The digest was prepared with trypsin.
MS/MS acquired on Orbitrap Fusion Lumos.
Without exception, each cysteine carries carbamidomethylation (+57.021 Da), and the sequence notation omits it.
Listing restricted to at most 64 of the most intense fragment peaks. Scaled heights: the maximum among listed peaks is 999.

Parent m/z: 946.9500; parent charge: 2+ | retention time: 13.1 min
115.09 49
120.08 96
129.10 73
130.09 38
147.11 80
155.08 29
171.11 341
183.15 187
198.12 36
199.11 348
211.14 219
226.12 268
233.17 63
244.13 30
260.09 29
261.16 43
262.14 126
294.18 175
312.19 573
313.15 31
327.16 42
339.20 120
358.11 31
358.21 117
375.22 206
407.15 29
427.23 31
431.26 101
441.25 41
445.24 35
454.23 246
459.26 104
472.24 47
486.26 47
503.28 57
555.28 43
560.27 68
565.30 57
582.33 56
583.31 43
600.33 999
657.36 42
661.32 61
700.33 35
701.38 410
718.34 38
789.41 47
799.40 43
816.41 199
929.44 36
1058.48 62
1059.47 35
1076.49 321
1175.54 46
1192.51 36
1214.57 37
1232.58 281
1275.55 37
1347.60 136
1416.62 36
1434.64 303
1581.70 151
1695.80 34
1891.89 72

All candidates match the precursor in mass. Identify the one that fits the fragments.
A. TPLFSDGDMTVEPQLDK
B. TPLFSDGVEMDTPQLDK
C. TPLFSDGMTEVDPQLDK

Choice B (TPLFSDGVEMDTPQLDK). Matched fragment ions of the b and y series: 15 for A, 18 for B and 16 for C.

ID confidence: 99%
Ion assignments:
120.08,immonium F
129.10,y1-H2O+
130.09,y1-NH3+
147.11,y1+
171.11,a2+
183.15,int. PL-CO
198.12,int. PQ-CO
199.11,b2+
211.14,int. PL
226.12,int. PQ
233.17,int. LF-CO
244.13,y2-H2O+
260.09,int. SDG
261.16,int. LF
262.14,y2+
294.18,b3-H2O+
312.19,b3+
327.16,int. TPQ
339.20,int. PQL
358.21,int. PLF
375.22,y3+
407.15,int. FSDG
431.26,a4+
441.25,b4-H2O+
445.24,int. PLFS
454.23,int. PQLD
459.26,b4+
486.26,y4-NH3+
503.28,y4+
560.27,int. PLFSD
582.33,y5-H2O+
583.31,y5-NH3+
600.33,y5+
661.32,b6+
700.33,b7-H2O+
701.38,y6+
718.34,b7+
799.40,b8-H2O+
816.41,y7+
929.44,y8-H2O+
1058.48,y9-H2O+
1059.47,b10-H2O+
1076.49,y9+
1192.51,b11+
1214.57,y11-H2O+
1232.58,y11+
1275.55,b12-H2O+
1347.60,y12+
1416.62,y13-H2O+
1434.64,y13+
1581.70,y14+